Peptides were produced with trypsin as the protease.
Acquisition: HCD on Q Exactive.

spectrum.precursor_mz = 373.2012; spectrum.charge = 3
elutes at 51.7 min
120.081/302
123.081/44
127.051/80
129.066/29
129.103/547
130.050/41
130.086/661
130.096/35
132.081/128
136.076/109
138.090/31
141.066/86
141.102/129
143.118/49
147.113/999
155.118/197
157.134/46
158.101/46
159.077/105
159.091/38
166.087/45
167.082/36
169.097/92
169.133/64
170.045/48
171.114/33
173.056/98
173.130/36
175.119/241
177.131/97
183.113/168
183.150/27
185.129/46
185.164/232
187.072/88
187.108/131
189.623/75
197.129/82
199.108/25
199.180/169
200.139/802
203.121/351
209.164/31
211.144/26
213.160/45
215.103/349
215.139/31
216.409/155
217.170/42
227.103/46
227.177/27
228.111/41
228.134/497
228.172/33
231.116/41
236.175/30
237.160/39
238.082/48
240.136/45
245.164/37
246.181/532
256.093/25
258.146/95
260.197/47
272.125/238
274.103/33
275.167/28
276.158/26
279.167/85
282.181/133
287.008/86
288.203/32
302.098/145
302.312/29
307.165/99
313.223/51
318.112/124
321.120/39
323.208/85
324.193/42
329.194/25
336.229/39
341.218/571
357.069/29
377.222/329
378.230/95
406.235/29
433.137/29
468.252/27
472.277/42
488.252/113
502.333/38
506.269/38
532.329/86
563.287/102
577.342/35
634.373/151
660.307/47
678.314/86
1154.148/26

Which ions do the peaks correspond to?
mz,ion
147.113,y1 +K
246.181,y2 +V
377.222,y3 +M
506.269,y4 +E
563.287,y5 +G
678.314,y6 +D
228.134,b2 +NL
341.218,b3 +L
129.103,y1-H2O
130.086,y1-NH3
228.172,y2-H2O
488.252,y4-H2O
660.307,y6-H2O
323.208,b3-H2O
324.193,b3-NH3
200.139,a2
313.223,a3
159.077,internal-GE-CO
173.056,internal-DG
185.164,internal-LV-CO
187.072,internal-GE
187.108,internal-VD-CO
199.180,internal-LL-CO
203.121,internal-MV-CO
213.160,internal-LV
215.103,internal-VD
227.177,internal-LL
231.116,internal-MV
272.125,internal-VDG
302.098,internal-DGE
318.112,internal-GEM
433.137,internal-DGEM

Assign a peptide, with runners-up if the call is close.
#1 NLLVDGEMVK, probability 99%

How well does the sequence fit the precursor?
A theoretical m/z of 373.2022 puts the error at -2.8 ppm.

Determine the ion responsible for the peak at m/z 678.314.
m/z 678.314 is labelled y6, which refers to the last 6 residues (DGEMVK), charge 1+.

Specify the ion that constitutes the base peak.
That's y1 at m/z 147.113, in other words the last residue (K), charge 1+.